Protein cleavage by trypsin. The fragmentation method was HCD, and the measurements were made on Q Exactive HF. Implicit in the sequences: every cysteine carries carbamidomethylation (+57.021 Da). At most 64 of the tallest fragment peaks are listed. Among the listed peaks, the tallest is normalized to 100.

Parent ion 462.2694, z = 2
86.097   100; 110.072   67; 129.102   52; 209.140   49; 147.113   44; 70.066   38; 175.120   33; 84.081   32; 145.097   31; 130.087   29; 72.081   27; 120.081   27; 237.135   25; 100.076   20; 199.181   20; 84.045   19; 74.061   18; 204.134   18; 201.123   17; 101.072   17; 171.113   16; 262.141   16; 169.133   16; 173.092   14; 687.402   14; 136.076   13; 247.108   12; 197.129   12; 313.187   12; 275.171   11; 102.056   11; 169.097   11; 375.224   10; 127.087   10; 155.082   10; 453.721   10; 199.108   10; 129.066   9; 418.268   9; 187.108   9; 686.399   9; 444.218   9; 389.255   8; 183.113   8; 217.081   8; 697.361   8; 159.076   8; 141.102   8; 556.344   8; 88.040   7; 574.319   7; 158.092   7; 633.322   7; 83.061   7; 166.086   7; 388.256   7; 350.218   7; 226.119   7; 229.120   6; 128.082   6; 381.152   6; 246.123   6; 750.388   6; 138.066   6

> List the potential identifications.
{"HVIAQLDK": "98%"}

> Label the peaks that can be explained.
72.081: Imm-V | 84.045: Imm-Q-NH3 | 84.081: Imm-K-NH3 | 86.097: Imm-L/I | 88.040: Imm-D | 101.072: Imm-Q | 110.072: Imm-H | 129.102: y1-H2O | 130.087: y1-NH3 | 147.113: y1 | 209.140: a2 | 237.135: b2 | 262.141: y2 | 313.187: internal-IAQ | 350.218: b3 | 375.224: y3 | 574.319: y5 | 687.402: y6